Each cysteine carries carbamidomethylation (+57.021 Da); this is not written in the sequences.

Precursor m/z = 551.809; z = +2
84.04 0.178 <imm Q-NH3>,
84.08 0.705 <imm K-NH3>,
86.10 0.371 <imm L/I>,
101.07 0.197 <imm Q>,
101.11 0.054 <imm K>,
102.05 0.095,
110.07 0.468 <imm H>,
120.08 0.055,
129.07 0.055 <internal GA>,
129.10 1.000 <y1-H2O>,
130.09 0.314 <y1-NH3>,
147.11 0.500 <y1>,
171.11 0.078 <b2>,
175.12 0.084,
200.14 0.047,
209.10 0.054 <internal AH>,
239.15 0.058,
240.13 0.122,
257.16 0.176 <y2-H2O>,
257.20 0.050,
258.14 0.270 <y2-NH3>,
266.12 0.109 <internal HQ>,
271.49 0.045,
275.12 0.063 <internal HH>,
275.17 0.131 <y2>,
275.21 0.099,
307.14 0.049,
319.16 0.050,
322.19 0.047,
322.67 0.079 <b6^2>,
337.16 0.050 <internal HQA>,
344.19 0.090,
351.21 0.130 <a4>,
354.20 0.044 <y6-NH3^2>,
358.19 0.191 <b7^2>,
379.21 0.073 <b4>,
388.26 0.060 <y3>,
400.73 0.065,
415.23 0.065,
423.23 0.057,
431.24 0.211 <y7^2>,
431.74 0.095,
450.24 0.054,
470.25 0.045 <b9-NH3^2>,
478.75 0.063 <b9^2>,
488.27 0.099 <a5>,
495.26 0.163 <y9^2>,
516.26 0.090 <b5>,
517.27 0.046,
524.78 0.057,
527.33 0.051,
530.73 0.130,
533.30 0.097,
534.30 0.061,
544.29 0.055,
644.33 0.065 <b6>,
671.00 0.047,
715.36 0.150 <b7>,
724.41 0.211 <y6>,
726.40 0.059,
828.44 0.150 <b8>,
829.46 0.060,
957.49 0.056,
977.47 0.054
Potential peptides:
1) LGAHHQALQK [confident]
Elemental formula: C48H79N17O13
Theoretical neutral mass: 1101.6043 Da
Explained intensity: 77%
Bond coverage: 9 of 9
Order not shown by the fragments: none

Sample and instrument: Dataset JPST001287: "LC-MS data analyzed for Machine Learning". Sample organism: Mus musculus. Sample conditions: strain: C57BL/6; material: liver; health: healthy adult male; extract: tryptic and Lys-C peptides. The proteins had been digested by trypsin. Measurements were performed with Q Exactive as the instrument.